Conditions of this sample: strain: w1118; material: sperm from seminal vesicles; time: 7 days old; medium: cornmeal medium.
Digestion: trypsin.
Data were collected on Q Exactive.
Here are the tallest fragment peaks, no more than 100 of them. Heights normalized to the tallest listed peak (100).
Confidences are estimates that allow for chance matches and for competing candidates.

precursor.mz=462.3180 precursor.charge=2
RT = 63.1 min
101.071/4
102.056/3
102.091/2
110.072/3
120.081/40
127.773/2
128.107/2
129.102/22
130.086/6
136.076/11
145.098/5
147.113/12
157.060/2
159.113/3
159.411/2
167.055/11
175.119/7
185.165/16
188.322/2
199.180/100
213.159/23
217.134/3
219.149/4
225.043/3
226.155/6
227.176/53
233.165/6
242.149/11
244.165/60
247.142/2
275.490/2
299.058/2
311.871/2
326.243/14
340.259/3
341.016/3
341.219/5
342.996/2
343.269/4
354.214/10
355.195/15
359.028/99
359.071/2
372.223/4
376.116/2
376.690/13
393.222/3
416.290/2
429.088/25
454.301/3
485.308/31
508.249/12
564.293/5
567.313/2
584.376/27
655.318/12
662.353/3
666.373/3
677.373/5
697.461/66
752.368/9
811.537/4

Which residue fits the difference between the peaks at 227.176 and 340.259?
Here the gap is 113.083, a match for leucine or isoleucine (L/I) with its residue mass of 113.084.

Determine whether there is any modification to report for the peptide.
Nope.

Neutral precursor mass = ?
922.621 Da, from (m/z − 1.00728) × 2.

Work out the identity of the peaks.
y1+ +K	147.113
y2+ +P	244.165
y3+ +Q	372.223
y4+ +I	485.308
y5+ +V	584.376
y6+ +L	697.461
b2+ +LL	227.176
b3+ +L	340.259
y1-H2O+	129.102
y1-NH3+	130.086
y2-H2O+	226.155
y3-H2O+	354.214
y3-NH3+	355.195
a2+	199.180
int LV-CO	185.165
int LV	213.159
int IQ	242.149
int LLV	326.243
int VIQ	341.219
int LVIQ	454.301
immonium Q	101.071

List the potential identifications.
LLLVIQPK
Estimated confidence: 99%